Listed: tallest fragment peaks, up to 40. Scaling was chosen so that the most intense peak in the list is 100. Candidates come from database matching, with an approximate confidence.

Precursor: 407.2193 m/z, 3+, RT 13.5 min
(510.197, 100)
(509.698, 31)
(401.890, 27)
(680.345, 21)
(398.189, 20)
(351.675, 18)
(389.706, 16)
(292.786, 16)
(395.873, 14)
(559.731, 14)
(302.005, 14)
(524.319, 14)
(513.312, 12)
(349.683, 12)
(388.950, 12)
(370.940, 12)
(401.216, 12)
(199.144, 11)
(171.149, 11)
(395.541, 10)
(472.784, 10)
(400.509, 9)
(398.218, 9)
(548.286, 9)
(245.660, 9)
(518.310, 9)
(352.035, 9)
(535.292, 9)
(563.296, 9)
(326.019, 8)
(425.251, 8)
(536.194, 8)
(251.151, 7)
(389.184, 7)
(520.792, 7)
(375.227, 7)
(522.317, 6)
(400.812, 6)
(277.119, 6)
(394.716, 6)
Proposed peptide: AHLPVNENTPK
Confidence in the match: 0.60
Close rivals: none of these (0.40)
Fragment ions:
- 351.68: y6 2+
- 401.22: y7 2+
- 518.31: b5

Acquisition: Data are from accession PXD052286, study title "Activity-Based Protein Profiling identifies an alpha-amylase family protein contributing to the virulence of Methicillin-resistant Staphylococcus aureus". The biological material was derived from Staphylococcus aureus. Sample conditions: strain: USA300 JE2; material: cells; medium: tryptic soy agar with 100 mM MgCl2; time: 24 h growth; extract: streptavidin enrichment of probe-labelled proteins. Cleaved with trypsin. The instrument was LTQ Orbitrap, and the fragmentation method was CID.